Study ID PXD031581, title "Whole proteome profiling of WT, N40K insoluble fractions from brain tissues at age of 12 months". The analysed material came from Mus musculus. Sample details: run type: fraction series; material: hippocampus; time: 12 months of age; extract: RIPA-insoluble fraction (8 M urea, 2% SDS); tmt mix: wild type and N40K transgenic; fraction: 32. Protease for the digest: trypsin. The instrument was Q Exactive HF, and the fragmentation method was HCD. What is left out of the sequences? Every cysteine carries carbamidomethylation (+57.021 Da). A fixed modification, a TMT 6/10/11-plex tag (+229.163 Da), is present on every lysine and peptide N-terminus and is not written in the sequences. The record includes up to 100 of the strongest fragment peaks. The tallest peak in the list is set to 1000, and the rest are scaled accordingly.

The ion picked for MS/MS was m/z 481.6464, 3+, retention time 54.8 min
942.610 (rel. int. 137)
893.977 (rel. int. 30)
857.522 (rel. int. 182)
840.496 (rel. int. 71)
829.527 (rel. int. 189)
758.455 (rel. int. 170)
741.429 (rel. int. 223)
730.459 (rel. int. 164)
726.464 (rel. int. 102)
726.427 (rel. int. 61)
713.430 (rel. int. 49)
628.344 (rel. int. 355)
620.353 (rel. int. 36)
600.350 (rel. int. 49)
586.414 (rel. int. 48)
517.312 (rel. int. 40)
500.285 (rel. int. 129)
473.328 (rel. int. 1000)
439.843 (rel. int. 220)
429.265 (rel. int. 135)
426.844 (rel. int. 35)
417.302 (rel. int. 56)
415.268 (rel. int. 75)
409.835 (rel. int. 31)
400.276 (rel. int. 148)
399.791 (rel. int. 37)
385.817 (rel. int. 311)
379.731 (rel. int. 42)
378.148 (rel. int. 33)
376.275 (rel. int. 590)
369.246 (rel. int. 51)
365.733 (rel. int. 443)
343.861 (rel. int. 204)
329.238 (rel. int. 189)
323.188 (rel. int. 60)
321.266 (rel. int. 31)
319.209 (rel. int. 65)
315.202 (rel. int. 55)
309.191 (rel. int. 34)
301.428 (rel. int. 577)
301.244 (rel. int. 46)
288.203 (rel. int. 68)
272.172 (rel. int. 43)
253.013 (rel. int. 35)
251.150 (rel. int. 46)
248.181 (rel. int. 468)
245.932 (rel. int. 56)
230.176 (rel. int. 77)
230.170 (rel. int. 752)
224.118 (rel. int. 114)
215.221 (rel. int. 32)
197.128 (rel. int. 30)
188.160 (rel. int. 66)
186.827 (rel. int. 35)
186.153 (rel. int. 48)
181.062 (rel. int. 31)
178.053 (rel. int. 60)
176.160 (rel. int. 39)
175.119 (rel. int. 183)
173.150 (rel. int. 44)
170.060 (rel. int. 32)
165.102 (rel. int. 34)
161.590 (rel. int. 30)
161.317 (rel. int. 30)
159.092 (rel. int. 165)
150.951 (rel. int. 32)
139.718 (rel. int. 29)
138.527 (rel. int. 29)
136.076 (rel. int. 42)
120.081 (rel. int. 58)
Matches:
  RMQLVLPK (very high)
PTMs: only the fixed ones; Chemical formula: C60[13C]8H121N15[15N]2O14S; Precursor error: -2.4 ppm; Intensity explained: 45%; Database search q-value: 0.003; From protein: Glia-derived nexin (Serpine2, Q07235); Taxon: Mus musculus; Precursor neutral mass: 1441.917 Da; Stretches of unproven order: R1-M2
Peak labels:
y2: 473.328
whole tag: 230.170
y1: 376.275
b3-NH3: 628.344
b4-NH3: 741.429
a5: 829.527
b5: 857.522
b4: 758.455
a4: 730.459
b5^2: 429.265
b2-NH3: 500.285
b5-NH3: 840.496
b3^2: 323.188
y3: 586.414
b4^2: 379.731
b2: 517.312